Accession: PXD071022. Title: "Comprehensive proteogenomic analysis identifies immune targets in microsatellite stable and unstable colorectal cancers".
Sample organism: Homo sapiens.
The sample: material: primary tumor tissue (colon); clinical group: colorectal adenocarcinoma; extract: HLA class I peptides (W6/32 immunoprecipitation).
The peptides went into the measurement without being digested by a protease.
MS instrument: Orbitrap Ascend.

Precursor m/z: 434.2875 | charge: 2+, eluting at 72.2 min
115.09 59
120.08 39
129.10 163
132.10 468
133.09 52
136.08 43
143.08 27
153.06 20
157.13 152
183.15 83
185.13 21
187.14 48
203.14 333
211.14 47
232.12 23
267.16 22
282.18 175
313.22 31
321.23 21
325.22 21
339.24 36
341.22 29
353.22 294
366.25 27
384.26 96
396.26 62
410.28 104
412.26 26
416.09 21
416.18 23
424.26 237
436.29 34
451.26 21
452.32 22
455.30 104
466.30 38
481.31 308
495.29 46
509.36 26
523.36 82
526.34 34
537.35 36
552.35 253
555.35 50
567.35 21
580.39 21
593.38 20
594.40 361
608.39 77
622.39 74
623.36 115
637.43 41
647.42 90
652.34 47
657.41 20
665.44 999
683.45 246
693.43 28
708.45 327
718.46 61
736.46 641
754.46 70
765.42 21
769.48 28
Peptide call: ALKPLAAAL [confident, 99%]
Mods: none; Formula: C41H74N10O10; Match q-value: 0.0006; Organism: Homo sapiens; Order not fixed by the main ion series: A1-L2
Identified fragments:
115.09 59 int(AA-CO)
120.08 39 unassigned
129.10 163 unassigned
132.10 468 y1
133.09 52 unassigned
136.08 43 unassigned
143.08 27 int(AA)
153.06 20 unassigned
157.13 152 a2
183.15 83 unassigned
185.13 21 b2
187.14 48 unassigned
203.14 333 y2
211.14 47 unassigned
232.12 23 unassigned
267.16 22 unassigned
282.18 175 int(PLA)
313.22 31 b3
321.23 21 unassigned
325.22 21 unassigned
339.24 36 int(LKP)
341.22 29 unassigned
353.22 294 int(PLAA)
366.25 27 unassigned
384.26 96 unassigned
396.26 62 unassigned
410.28 104 b4
412.26 26 unassigned
416.09 21 unassigned
416.18 23 unassigned
424.26 237 int(PLAAA)
436.29 34 unassigned
451.26 21 unassigned
452.32 22 int(LKPL)
455.30 104 unassigned
466.30 38 unassigned
481.31 308 unassigned
495.29 46 unassigned
509.36 26 unassigned
523.36 82 b5
526.34 34 unassigned
537.35 36 unassigned
552.35 253 unassigned
555.35 50 y6
567.35 21 unassigned
580.39 21 unassigned
593.38 20 unassigned
594.40 361 b6
608.39 77 unassigned
622.39 74 unassigned
623.36 115 unassigned
637.43 41 unassigned
647.42 90 b7-H2O
652.34 47 unassigned
657.41 20 unassigned
665.44 999 b7
683.45 246 y7
693.43 28 unassigned
708.45 327 unassigned
718.46 61 b8-H2O
736.46 641 unassigned
754.46 70 unassigned
765.42 21 unassigned
769.48 28 unassigned
Probable second peptide in the scan: LPRGLAGAL (2+, m/z 434.27): b2 = 211.14, b5 = 537.35, b6 = 608.39, y7 = 657.41, y8 = 754.46